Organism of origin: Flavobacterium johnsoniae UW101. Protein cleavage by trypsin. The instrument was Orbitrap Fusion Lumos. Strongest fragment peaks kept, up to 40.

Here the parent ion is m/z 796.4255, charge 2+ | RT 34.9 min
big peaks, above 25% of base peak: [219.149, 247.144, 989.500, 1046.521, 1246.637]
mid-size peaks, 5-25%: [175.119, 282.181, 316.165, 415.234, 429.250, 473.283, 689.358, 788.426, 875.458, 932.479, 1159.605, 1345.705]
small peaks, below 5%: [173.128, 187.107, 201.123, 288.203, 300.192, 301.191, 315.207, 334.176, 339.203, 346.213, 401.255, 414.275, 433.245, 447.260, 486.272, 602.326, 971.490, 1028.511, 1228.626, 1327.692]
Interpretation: VFVSLGGGSVSEGGAIR [almost certain, 99%]
PTMs: none | Chemical formula: C69H114N20O23 | Share of listed intensity explained: 96% | Cleavages seen: 13 of 16 | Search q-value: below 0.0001 | Protein: chitinase (Fjoh_4175, A5FC89) | Protein positions: 88-104 | Protein's organism: Flavobacterium johnsoniae | Precursor neutral mass: 1590.836 Da | Residues the ladder does not order: V1-F2, G13-A15
Peak labels: 1046.521 -> y(12), 1246.637 -> y(14), 247.144 -> b(2), 989.500 -> y(11), 219.149 -> a(2), 1159.605 -> y(13), 689.358 -> y(7), 932.479 -> y(10), 1345.705 -> y(15), 473.283 -> y(5), 282.181 -> internal VSL-H2O, 875.458 -> y(9), 788.426 -> y(8), 316.165 -> internal FVS-H2O, 415.234 -> b(4)-H2O, 175.119 -> y(1), 346.213 -> b(3), 1028.511 -> y(12)-H2O, 602.326 -> y(6), 1228.626 -> y(14)-H2O, 433.245 -> b(4), 187.107 -> internal VS, 300.192 -> internal VSL, 334.176 -> internal FVS, 173.128 -> internal SL-CO, 201.123 -> internal SL, 447.260 -> internal FVSL, 971.490 -> y(11)-H2O, 288.203 -> y(2), 1327.692 -> y(15)-H2O